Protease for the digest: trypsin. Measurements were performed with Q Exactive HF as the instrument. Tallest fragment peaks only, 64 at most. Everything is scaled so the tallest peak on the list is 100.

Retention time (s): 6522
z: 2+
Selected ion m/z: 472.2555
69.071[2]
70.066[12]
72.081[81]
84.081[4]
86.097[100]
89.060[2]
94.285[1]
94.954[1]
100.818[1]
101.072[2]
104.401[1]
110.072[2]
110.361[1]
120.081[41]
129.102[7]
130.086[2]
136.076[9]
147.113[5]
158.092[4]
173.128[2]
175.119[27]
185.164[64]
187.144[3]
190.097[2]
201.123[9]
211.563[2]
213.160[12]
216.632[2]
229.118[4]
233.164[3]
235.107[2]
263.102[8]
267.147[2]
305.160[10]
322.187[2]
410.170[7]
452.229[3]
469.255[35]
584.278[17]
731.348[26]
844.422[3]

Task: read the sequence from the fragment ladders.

The precursor ion at m/z 472.2555 carries charge 2+, so its neutral mass is 942.496 Da.

y ladder from the C-terminus, baseline water + proton = 19.018:
y1 175.119: +156.101 = R
y2 322.187: +147.068 = F
y3 469.255: +147.068 = F
y4 584.278: +115.023 = D
y5 731.348: +147.070 = F
MH+ - last y ion: 212.16 = perhaps L/I + V (order unknown)

That gives [gap 212.16]FDFFR; these steps do not settle the rest.

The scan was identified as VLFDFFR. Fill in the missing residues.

212.16 = VL (calculated 212.152)
Whole peptide: calculated 942.496 Da, measured 942.496.

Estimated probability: 99%
Labelled peaks:
| m/z | ion |
|---|---|
| 86.10 | imm L/I |
| 72.08 | imm V |
| 185.16 | a2 |
| 120.08 | imm F |
| 469.26 | y3 |
| 175.12 | y1 |
| 731.35 | y5 |
| 584.28 | y4 |
| 213.16 | b2 |
| 305.16 | y2-NH3 |
| 263.10 | internal FD |
| 410.17 | internal FDF |
| 158.09 | y1-NH3 |
| 452.23 | y3-NH3 |
| 322.19 | y2 |
| 235.11 | internal FD-CO |